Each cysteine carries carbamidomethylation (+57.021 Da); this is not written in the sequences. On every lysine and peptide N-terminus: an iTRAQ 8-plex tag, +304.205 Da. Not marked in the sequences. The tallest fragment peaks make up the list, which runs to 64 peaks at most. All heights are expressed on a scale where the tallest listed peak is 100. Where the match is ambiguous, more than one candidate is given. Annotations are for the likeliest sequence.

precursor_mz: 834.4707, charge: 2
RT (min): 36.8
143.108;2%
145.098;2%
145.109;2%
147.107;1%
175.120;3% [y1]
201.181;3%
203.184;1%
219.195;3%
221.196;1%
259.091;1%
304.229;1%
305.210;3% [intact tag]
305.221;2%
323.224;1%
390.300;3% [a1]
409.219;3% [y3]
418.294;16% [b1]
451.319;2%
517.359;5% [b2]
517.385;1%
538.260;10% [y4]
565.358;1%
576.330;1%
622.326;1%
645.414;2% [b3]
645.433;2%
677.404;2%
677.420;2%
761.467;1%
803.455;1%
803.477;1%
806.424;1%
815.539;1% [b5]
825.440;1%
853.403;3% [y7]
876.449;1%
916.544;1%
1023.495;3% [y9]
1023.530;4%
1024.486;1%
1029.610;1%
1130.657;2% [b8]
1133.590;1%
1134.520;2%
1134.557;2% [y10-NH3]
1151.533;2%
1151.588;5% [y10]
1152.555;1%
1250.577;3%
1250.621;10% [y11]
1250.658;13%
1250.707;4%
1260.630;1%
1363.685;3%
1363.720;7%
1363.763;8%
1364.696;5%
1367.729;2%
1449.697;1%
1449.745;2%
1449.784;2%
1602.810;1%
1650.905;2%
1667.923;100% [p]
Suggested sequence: IVQGLSIDEFSR
Confidence: very high, 99%
Mods: only the fixed ones
Molecular formula: C67[13C]7H122N19[15N]O23
Calculated mass: 1666.9197 Da
Bonds covered: 7 of 11
Precursor neutral mass: 1666.927 Da

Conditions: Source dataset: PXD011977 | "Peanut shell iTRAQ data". Source organism: Arachis hypogaea. The sample: run type: fraction series; material: shell; extract: high-pH reversed-phase peptide fraction; itraq channels: mixed treatment conditions. Digestion was done with trypsin. Analysis was carried out on TripleTOF 5600.